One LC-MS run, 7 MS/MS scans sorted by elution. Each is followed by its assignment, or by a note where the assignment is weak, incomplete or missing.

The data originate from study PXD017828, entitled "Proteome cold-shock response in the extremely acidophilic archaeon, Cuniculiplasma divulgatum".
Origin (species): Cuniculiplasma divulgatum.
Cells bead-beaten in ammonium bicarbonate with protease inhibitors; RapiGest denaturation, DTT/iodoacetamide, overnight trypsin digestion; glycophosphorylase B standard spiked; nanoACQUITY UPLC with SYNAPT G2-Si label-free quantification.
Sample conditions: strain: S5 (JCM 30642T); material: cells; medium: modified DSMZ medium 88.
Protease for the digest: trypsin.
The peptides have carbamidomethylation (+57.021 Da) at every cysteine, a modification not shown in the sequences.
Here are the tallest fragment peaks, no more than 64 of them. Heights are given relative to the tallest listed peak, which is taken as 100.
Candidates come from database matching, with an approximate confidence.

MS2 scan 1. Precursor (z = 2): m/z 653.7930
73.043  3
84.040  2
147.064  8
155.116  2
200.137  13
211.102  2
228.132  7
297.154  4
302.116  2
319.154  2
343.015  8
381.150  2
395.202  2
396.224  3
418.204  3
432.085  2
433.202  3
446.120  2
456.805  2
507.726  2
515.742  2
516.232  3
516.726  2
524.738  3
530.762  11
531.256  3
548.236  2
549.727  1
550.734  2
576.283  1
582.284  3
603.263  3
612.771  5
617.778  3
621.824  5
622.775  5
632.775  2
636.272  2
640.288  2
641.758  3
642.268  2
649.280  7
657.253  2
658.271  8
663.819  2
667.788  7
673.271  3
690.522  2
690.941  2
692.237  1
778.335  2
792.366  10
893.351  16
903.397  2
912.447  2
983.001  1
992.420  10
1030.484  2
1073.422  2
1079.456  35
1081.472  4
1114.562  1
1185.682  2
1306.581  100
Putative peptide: NLSVDETDNN[Deamidated]GK [75%]; or NLSVDETDN[Deamidated]NGK [20%]
These differ only in where the modification sits.
Fragment matches (first sequence): 200.14 a(2), 228.13 b(2), 297.15 b(3)-H2O, 381.15 y(7)-NH3++, 396.22 b(4)-H2O, 433.20 y(4), 548.24 y(5), 640.29 b(6)-H2O, 649.28 y(6), 778.34 y(7), 893.35 y(8), 992.42 y(9), 1079.46 y(10), 1306.58 p

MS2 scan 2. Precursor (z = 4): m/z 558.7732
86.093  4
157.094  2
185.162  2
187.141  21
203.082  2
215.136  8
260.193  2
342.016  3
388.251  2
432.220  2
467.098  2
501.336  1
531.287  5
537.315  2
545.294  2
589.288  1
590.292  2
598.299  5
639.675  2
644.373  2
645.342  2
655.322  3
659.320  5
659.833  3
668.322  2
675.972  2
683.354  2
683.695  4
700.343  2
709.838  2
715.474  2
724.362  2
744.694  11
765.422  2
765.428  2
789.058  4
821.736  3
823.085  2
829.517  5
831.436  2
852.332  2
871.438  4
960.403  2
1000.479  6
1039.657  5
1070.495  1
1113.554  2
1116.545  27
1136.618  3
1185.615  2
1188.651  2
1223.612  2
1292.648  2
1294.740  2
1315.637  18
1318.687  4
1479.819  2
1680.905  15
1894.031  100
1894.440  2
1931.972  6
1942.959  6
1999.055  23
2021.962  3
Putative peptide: VLVTGGDGDLMGIGAGHLVAEGR, carrying a calcium ion in place of two protons (+37.947 Da) at an undetermined site [40%]
Fragment matches: 185.16 a(2), 432.22 y(4), 531.29 y(5), 644.37 y(6), 744.69 p+++, 1116.55 p++, 1136.62 y(12)

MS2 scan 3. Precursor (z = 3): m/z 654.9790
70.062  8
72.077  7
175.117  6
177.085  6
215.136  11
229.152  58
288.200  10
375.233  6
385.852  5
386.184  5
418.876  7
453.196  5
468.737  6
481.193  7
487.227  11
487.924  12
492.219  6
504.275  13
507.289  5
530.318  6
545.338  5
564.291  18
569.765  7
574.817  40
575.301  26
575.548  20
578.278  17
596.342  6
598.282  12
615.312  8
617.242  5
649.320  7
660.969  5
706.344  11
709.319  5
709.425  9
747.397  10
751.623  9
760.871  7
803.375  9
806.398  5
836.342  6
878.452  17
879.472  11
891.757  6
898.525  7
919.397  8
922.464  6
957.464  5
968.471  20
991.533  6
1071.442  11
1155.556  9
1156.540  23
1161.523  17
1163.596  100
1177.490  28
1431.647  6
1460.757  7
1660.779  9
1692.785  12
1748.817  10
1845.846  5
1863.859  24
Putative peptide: unassigned

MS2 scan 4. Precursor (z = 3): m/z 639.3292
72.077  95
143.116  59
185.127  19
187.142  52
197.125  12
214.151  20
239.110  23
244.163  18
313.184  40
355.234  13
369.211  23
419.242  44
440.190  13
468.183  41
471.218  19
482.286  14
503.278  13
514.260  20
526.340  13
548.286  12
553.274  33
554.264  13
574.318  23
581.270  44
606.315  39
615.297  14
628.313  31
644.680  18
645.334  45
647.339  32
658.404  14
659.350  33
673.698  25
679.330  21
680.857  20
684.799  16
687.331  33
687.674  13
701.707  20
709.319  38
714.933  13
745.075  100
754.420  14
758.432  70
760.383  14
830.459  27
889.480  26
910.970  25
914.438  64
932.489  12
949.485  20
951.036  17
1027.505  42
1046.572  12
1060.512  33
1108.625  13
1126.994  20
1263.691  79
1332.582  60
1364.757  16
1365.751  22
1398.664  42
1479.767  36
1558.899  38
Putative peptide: LREN[Deamidated]GLDDIMAIATASPK [75%]
Fragment matches: 244.16 y(2), 313.18 y(3)-H2O, 503.28 y(5), 514.26 b(4), 553.27 b(5)-H2O, 554.26 b(5)-NH3, 574.32 y(6), 615.30 b(11)++, 758.43 y(8), 889.48 y(9), 914.44 b(8), 1027.51 b(9)

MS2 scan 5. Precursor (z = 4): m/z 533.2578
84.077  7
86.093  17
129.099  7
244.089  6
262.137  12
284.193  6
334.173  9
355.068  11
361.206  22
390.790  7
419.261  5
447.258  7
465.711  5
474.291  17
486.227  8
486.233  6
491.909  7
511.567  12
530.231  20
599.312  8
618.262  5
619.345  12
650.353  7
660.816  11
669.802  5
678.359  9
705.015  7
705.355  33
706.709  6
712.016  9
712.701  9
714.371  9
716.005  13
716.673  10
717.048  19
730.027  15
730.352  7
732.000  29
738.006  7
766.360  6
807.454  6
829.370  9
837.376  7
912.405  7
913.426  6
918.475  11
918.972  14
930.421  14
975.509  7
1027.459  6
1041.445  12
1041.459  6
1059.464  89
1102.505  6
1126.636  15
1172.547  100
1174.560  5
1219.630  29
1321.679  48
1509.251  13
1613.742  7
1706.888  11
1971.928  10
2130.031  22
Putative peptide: no confident match

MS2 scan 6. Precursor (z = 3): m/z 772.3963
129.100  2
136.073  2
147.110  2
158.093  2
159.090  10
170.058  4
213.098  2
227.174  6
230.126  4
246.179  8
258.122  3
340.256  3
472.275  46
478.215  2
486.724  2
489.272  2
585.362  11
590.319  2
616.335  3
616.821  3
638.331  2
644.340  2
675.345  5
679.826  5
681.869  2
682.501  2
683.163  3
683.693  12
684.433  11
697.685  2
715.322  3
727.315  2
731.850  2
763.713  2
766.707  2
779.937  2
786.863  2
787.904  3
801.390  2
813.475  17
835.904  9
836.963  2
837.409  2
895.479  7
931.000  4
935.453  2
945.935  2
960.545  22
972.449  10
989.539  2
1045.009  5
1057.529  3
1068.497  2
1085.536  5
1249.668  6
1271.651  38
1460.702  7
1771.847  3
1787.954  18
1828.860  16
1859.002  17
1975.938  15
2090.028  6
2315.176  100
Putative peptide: no reliable match

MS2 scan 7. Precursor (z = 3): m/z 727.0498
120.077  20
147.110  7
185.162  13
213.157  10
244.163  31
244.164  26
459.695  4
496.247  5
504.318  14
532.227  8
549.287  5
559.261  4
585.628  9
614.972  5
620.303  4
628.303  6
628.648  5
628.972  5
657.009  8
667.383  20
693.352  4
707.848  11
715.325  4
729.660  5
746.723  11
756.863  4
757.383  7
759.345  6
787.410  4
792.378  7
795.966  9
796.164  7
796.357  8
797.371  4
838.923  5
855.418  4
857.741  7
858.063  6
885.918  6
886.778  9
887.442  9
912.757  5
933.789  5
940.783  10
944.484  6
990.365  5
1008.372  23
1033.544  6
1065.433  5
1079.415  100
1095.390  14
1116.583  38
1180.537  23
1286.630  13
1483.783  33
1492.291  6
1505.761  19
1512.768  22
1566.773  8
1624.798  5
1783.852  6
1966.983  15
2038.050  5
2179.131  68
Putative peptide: LVVIAEDVNPPEVVYFIPK and a calcium ion in place of two protons (+37.947 Da), position not fixed by the fragments [35%]
Fragment matches: 147.11 y(1), 185.16 a(2), 213.16 b(2), 244.16 y(2), 504.32 y(4), 667.38 y(5), 1033.54 y(18)++, 1512.77 b(14), 1966.98 y(17), 2179.13 p